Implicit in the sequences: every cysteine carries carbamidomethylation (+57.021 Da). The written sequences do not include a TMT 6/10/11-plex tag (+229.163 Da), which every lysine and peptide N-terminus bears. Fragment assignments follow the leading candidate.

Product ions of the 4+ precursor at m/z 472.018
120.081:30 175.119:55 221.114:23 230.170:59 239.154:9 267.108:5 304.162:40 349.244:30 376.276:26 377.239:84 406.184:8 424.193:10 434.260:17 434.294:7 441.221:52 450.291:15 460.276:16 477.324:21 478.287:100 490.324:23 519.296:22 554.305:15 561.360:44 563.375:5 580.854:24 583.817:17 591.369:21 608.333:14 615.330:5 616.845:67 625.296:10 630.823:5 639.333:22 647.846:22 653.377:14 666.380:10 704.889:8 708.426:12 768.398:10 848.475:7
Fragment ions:
175.12  y1 +R
304.16  y2 +E
441.22  y3 +H
221.11  y3^2
554.31  y4 +L
653.38  y5 +V
768.40  y6 +D
519.30  y8^2 +LR
583.82  y9^2 +E
647.85  y10^2 +Q
377.24  b1 +F
478.29  b2 +T
591.37  b3 +L
848.48  b5 +QE
616.85  b8^2 +LRD
666.38  b9^2 +V
424.19  y3-17
639.33  y10-17^2
460.28  b2-18
608.33  b8-17^2
349.24  a1
450.29  a2
563.38  a3
267.11  internal HE
120.08  immonium F
230.17  intact tag
Sequences that fit: {"FTLQELRDVLHER": "very high"}
Modified residues: only the fixed ones | Share of listed intensity explained: 78% | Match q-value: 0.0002 | Measured neutral mass: 1884.043 Da

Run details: The sample was taken from Homo sapiens. Sample conditions: material: lung tissue; clinical group: never-smoker lung adenocarcinoma without EGFR or ALK alteration; extract: tryptic peptides, high-pH reversed-phase fraction, global proteome; fraction: 9. The proteins underwent trypsin digestion. MS instrument: Q Exactive | fragmentation: HCD.